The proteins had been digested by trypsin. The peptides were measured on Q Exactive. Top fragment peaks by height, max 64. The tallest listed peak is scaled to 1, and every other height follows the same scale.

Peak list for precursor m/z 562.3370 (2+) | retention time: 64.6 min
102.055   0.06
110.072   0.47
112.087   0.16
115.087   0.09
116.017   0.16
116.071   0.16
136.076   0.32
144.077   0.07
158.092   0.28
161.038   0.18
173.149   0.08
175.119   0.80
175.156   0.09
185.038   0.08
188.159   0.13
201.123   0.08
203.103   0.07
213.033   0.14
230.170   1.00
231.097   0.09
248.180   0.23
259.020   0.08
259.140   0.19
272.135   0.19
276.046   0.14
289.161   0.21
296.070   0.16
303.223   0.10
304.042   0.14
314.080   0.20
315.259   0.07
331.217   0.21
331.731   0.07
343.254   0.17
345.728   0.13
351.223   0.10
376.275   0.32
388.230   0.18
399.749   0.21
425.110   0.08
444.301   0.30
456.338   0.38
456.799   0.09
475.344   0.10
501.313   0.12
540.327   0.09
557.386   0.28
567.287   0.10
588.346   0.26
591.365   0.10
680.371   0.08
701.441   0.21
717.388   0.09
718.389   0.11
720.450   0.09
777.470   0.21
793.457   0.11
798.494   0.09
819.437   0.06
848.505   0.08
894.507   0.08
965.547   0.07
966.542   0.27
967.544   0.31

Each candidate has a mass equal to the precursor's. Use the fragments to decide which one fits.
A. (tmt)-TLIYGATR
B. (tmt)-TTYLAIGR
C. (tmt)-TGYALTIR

A fits best. A count of matched b and y ions gives 10 for A, 3 for B and 3 for C.

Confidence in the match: 99%
Explained peaks: y1 (175.12) | y5 (567.29) | y6 (680.37) | y7 (793.46) | b1 (331.22) | b2 (444.30) | b3 (557.39) | b4 (720.45) | b5 (777.47) | b6 (848.51) | y1-NH3 (158.09) | y2-NH3 (259.14) | y7-H2O^2 (388.23) | a1 (303.22) | immonium R-NH3 (112.09) | immonium Y (136.08) | tag ion (230.17)